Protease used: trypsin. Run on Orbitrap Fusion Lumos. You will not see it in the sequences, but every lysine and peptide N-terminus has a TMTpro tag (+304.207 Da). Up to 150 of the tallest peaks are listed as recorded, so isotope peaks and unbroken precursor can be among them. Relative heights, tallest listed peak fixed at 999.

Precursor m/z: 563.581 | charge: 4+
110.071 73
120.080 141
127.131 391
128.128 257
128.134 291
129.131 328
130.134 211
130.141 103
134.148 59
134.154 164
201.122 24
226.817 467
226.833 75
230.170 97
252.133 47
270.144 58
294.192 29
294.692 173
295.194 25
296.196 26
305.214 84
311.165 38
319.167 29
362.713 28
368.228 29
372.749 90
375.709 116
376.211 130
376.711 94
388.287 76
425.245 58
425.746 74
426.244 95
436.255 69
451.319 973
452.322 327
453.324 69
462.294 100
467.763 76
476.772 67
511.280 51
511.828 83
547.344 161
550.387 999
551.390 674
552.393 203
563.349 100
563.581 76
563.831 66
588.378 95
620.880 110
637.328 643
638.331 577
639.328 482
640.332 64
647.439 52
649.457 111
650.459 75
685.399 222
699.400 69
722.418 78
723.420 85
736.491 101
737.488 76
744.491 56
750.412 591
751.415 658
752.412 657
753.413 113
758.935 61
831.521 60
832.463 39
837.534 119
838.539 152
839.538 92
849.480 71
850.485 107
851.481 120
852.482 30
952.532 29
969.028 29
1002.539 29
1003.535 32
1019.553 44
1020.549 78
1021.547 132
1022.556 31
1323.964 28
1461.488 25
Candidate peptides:
  KADVAFEFFHK (99%)
Elemental formula: C89[13C]21H166N18[15N]6O25
Matched intensity: 33%
Precursor neutral mass: 2250.295 Da
Residues whose order the peaks leave open: K1-D3
Identified fragments: {"451.32": "y1", "588.38": "y2", "294.69": "y2(2+)", "368.23": "y3(2+)", "462.29": "b3(2+)", "511.83": "b4(2+)", "547.34": "b5(2+)", "620.88": "b6(2+)", "685.40": "b7(2+)", "758.94": "b8(2+)", "832.46": "b9(2+)", "563.58": "precursor(4+)", "110.07": "imm. H", "120.08": "imm. F", "305.21": "tag ion", "127.13": "reporter", "128.13": "reporter", "128.13": "reporter", "129.13": "reporter", "130.13": "reporter", "130.14": "reporter", "134.15": "reporter", "134.15": "reporter", "295.19": "y2(2+) 13C", "452.32": "y1 13C", "453.32": "y1 13C2", "563.83": "precursor(4+) 13C"}